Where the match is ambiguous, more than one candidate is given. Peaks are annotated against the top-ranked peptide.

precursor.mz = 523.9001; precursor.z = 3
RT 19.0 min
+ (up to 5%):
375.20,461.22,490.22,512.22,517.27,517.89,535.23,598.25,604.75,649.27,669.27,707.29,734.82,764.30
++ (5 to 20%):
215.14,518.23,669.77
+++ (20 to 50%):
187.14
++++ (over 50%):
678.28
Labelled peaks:
* 678.28 = y10++
* 187.14 = a2+
* 215.14 = b2+
* 669.77 = y10-NH3++
* 604.75 = y9++
* 649.27 = y5+
* 734.82 = y11++
* 535.23 = y4+
* 375.20 = y3+
* 517.89 = prec-H2O+++
* 669.27 = y10-H2O++
* 764.30 = y6+
* 461.22 = b7++
* 598.25 = b9++
* 490.22 = y11+++
Interpretation: TIFRC[Carbamidomethyl]QDNC[Carbamidomethyl]AER, probability 0.99
Elemental formula: C62H100N22O22S2
Calculated monoisotopic mass: 1568.6824 Da
Mass error: -2.5 ppm
Intensity explained: 94%
Bonds covered: 7 of 11
Stretches of unproven order: R4-Q6, A10-R12

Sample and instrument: Conditions of this sample: run type: standard. Fragmentation by HCD. The peptides are synthetic standards.